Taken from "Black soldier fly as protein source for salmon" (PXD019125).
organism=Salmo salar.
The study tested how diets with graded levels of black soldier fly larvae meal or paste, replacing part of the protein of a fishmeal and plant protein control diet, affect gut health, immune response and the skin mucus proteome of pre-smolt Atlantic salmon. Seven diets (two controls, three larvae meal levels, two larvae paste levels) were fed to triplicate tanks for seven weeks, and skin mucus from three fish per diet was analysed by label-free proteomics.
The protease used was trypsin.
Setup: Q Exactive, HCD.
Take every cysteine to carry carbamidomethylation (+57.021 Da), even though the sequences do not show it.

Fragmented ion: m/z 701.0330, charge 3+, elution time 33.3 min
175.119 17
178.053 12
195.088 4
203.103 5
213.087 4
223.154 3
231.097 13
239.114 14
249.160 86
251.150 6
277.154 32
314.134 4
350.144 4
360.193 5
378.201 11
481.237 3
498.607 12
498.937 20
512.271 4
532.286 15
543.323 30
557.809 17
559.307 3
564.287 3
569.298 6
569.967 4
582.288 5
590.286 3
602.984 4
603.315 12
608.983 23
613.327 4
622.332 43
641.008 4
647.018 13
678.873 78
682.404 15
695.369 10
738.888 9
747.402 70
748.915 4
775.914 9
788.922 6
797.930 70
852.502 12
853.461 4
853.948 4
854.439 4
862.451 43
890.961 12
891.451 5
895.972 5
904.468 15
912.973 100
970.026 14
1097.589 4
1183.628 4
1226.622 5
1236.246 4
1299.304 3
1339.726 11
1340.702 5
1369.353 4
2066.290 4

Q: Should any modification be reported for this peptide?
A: No modification to report.

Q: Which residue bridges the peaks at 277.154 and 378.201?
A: That is a gap of 101.047, so it matches threonine (T) (residue mass 101.048).

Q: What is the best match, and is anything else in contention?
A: YLTETHLENMGIRPLGTR (confidence 99%)

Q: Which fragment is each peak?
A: 175.119 y(1) | 203.103 int TE-CO | 213.087 int TE-H2O | 223.154 int HL-CO | 231.097 int TE | 239.114 int TH | 249.160 a(2) | 251.150 int HL | 277.154 b(2) | 360.193 b(3)-H2O | 378.201 b(3) | 481.237 int ETHL | 543.323 y(5) | 557.809 y(10) 2+ | 590.286 b(5)-H2O | 608.983 y(16) 3+ | 613.327 y(11)-H2O 2+ | 622.332 y(11) 2+ | 678.873 y(12) 2+ | 682.404 y(6)-NH3 | 738.888 y(13)-NH3 2+ | 747.402 y(13) 2+ | 788.922 y(14)-H2O 2+ | 797.930 y(14) 2+ | 852.502 y(8)-NH3 | 862.451 y(15) 2+ | 904.468 b(16)-H2O 2+ | 912.973 y(16) 2+ | 1097.589 y(10)-NH3 | 1226.622 y(11)-NH3 | 1339.726 y(12)-NH3